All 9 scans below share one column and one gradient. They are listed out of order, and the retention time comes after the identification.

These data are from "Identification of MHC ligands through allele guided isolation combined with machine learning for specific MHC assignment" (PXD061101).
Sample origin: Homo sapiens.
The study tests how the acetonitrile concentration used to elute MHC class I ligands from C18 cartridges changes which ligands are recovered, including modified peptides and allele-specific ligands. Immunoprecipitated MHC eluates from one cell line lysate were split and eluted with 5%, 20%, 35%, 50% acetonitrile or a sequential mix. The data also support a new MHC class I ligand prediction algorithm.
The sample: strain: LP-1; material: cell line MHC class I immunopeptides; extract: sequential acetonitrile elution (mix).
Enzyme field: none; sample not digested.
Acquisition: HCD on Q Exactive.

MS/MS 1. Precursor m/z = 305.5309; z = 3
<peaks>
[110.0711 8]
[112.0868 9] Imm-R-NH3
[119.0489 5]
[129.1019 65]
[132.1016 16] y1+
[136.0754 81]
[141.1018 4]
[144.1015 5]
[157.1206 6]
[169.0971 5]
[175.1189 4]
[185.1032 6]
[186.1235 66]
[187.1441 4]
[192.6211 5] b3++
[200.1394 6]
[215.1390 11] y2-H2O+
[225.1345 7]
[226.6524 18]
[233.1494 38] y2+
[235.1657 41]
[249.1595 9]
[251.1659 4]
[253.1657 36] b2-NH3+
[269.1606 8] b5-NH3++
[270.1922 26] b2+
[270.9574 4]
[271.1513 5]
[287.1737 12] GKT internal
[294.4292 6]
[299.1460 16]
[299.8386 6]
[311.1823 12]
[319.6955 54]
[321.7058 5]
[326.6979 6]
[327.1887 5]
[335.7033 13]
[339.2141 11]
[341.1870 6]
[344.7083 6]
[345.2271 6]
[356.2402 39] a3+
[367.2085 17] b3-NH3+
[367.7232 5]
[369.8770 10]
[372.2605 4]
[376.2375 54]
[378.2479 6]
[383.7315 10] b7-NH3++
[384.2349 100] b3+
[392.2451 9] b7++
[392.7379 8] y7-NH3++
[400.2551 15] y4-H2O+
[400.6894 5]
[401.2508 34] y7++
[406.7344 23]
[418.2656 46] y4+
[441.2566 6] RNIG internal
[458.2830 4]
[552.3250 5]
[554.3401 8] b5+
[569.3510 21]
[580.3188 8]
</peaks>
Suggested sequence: IRNIGKTL (confident, 99%)
Recorded at 17.5 min

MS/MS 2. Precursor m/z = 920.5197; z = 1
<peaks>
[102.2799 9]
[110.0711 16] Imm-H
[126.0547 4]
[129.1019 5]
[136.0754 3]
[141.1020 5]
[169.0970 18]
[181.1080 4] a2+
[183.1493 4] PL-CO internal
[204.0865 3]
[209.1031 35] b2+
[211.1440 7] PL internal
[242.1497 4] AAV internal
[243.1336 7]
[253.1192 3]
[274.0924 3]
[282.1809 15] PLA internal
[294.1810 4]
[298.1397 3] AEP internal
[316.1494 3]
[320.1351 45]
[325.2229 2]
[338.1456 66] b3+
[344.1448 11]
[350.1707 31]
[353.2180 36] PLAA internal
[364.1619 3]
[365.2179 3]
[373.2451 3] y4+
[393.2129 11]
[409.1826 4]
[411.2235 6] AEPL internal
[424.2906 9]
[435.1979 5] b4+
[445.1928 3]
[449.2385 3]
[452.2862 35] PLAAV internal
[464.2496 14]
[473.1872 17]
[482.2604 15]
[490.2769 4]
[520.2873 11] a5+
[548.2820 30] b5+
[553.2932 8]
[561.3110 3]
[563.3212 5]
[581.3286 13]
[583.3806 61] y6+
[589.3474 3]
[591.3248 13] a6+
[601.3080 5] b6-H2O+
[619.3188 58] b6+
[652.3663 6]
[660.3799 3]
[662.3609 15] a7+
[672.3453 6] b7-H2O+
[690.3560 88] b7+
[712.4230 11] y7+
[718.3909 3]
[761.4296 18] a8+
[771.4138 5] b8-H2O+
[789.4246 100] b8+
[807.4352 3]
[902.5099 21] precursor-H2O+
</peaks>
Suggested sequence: HAEPLAAVL (confident, 99%)
Recorded at 55.9 min

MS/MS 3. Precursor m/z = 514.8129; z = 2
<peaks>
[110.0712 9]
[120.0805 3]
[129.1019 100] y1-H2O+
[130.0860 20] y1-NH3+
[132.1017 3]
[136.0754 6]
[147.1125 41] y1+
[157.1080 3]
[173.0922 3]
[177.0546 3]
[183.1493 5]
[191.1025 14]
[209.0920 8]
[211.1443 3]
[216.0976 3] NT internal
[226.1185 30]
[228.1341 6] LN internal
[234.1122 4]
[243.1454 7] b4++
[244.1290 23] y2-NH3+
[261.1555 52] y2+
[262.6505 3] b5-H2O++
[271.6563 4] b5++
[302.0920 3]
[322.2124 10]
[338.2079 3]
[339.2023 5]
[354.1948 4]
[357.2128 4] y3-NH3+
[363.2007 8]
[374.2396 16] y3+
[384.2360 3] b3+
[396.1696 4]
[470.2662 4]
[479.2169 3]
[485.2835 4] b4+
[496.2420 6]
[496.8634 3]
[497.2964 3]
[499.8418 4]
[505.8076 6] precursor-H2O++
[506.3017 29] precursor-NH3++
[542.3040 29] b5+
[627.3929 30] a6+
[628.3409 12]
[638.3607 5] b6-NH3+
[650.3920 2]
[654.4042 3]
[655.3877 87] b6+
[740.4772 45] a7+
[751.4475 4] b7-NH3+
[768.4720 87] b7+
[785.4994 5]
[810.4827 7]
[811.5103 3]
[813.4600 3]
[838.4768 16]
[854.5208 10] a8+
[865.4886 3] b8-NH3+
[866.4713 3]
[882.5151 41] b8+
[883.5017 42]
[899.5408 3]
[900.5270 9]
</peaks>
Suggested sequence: RLNTGILNK (confident, 99%)
Recorded at 21.9 min

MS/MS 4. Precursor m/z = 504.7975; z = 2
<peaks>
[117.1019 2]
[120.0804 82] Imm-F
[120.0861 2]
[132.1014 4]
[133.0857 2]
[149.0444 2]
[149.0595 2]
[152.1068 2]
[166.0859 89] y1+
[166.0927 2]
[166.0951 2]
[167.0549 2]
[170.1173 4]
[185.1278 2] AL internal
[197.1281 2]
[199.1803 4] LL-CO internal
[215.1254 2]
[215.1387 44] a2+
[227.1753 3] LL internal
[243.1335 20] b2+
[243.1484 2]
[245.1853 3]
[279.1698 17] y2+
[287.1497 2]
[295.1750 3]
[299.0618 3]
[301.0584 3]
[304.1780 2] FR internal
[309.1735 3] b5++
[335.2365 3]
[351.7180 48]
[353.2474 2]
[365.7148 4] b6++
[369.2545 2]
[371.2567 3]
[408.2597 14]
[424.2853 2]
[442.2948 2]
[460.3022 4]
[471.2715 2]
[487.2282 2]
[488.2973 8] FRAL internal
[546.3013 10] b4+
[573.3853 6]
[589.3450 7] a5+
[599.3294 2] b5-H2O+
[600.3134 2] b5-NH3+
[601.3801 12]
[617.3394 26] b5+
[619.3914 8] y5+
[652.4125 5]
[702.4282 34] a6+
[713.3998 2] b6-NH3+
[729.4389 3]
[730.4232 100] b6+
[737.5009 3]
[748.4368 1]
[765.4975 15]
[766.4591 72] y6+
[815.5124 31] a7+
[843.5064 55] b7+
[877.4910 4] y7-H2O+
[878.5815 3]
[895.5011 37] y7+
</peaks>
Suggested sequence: LEFRALLF (confident, 99%)
Recorded at 86.4 min

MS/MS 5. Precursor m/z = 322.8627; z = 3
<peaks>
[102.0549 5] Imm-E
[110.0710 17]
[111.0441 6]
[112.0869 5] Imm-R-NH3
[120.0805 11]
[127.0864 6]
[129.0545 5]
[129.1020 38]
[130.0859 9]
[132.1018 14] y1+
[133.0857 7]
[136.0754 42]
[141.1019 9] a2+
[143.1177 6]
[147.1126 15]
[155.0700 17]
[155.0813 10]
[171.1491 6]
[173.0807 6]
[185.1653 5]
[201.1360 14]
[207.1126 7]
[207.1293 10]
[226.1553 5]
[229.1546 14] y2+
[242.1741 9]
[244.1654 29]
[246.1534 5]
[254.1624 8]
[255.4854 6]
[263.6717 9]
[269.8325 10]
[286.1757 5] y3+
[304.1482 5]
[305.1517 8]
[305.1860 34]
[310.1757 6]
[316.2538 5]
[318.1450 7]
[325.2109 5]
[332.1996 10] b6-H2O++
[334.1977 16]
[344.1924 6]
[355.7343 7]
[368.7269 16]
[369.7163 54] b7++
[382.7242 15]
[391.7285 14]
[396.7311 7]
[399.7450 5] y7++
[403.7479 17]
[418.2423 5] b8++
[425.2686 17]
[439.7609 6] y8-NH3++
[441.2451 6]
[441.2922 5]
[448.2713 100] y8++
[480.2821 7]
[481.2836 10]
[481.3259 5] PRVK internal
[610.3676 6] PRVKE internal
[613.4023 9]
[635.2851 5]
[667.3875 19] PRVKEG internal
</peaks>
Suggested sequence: APRVKEGPL (confident, 99%)
Recorded at 16.5 min

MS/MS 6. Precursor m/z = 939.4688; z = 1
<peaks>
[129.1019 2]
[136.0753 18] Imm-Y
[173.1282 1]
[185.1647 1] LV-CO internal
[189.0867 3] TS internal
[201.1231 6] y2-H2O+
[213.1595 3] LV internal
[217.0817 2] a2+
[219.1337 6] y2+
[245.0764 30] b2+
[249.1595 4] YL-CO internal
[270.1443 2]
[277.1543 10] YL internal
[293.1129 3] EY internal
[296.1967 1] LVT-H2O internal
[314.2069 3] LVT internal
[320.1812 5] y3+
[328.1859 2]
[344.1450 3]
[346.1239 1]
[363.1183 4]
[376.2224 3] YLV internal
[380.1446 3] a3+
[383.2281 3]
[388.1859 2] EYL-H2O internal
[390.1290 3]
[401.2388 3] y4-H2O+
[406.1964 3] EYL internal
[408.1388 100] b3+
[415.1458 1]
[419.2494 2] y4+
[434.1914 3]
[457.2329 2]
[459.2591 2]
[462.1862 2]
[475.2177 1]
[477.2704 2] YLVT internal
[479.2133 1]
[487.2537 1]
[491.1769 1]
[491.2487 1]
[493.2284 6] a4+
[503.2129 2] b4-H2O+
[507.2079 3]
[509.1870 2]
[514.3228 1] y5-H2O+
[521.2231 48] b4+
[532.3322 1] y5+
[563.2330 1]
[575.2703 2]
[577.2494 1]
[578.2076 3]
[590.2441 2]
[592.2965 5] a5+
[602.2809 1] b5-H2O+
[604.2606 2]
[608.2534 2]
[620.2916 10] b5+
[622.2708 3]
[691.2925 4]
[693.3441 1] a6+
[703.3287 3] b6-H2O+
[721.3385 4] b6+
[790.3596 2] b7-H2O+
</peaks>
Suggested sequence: DEYLVTSI (confident, 99%)
Recorded at 69.1 min

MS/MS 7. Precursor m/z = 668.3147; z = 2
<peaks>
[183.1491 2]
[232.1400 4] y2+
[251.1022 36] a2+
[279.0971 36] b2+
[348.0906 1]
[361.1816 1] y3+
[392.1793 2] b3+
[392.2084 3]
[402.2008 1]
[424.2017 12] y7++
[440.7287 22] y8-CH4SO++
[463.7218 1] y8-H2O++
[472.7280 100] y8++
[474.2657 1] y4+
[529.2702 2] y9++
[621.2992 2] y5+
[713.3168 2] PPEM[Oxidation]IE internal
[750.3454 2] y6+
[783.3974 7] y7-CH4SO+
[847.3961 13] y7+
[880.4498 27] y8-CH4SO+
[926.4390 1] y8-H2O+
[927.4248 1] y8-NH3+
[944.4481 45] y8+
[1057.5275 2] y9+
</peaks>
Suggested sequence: DYLPPEM[Oxidation]IEGR (confident, 99%)
Recorded at 44.0 min

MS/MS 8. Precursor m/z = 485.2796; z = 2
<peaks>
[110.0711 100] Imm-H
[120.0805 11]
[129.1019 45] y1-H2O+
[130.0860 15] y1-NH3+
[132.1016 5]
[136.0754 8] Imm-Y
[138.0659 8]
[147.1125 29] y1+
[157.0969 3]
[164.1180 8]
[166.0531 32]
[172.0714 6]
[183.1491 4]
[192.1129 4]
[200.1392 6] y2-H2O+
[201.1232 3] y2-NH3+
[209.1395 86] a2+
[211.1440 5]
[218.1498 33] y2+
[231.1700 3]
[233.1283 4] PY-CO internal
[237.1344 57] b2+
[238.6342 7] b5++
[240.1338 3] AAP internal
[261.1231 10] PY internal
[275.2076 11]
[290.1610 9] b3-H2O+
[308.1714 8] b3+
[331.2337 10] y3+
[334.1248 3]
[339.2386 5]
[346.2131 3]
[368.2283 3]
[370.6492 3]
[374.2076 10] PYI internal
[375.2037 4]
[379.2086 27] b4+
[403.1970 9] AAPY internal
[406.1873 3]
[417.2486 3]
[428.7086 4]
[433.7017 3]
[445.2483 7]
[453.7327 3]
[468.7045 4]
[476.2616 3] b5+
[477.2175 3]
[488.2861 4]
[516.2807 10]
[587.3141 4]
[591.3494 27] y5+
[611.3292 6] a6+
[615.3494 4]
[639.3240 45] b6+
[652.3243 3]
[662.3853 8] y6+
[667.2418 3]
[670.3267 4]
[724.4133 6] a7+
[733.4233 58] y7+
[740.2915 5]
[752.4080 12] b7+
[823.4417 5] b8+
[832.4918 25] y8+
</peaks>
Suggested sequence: HVAAPYIAK (confident, 99%)
Recorded at 19.1 min

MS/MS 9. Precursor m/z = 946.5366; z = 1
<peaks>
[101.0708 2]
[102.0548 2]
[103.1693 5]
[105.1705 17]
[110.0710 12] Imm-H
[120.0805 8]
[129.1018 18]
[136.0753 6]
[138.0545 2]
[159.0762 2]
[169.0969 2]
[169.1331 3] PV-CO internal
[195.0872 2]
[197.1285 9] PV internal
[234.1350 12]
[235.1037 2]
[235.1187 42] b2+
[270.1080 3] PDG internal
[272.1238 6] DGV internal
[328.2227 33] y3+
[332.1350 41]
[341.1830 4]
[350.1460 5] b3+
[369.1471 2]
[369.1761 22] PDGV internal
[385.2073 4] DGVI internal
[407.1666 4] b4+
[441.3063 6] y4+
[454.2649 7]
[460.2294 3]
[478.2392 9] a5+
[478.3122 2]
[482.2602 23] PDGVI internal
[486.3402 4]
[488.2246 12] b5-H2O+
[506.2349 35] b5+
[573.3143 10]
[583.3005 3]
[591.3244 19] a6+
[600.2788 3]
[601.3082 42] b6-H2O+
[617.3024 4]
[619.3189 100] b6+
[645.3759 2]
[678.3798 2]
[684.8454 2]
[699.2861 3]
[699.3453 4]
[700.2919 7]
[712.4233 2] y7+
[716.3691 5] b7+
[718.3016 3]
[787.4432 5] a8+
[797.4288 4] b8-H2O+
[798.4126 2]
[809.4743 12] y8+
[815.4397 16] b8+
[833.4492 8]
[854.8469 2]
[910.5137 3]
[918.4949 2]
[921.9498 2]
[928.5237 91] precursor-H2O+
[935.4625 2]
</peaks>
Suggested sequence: HPDGVIPVL (confident, 99%)
Recorded at 64.0 min